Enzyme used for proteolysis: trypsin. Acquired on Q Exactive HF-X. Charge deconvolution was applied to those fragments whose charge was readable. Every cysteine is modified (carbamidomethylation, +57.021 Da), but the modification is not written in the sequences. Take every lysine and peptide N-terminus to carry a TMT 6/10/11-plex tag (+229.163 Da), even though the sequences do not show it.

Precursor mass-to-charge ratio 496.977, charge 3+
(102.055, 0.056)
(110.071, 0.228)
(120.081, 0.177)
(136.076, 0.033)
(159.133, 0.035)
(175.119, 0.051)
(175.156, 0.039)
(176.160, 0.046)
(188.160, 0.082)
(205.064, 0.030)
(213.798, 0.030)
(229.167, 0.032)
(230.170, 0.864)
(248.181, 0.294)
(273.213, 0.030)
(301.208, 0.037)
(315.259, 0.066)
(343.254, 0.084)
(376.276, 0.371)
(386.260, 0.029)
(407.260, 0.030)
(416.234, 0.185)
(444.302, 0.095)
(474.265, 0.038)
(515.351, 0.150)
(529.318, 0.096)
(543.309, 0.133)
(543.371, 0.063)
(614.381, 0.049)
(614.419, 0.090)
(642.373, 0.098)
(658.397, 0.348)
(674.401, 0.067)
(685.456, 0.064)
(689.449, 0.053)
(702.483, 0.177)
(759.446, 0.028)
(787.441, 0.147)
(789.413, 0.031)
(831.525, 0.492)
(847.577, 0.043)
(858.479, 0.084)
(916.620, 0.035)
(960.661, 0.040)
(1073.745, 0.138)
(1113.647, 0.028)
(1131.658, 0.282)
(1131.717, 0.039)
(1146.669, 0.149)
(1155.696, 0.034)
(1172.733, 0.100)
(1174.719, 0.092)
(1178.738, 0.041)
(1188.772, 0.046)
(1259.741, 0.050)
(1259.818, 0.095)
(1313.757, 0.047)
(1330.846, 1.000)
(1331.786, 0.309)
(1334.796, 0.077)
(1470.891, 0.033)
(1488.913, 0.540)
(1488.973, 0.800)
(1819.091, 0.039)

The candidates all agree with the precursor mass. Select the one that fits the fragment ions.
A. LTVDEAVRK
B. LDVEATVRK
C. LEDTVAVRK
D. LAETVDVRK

LTVDEAVRK, choice A. b and y ions matched in the spectrum: 11 for A, 5 for B, 7 for C and 5 for D.

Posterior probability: 99%
Interpreted peaks: 376.276 y1, 702.483 y4, 831.525 y5, 1146.669 y8, 343.254 b1, 444.302 b2, 543.371 b3, 658.397 b4, 787.441 b5, 858.479 b6, 1113.647 b8, 515.351 y2-NH3, 614.419 y3-NH3, 685.456 y4-NH3, 407.260 y5-H2O^2, 315.259 a1, 759.446 a5, 1488.913 p, 102.055 imm(E), 230.170 cleaved tag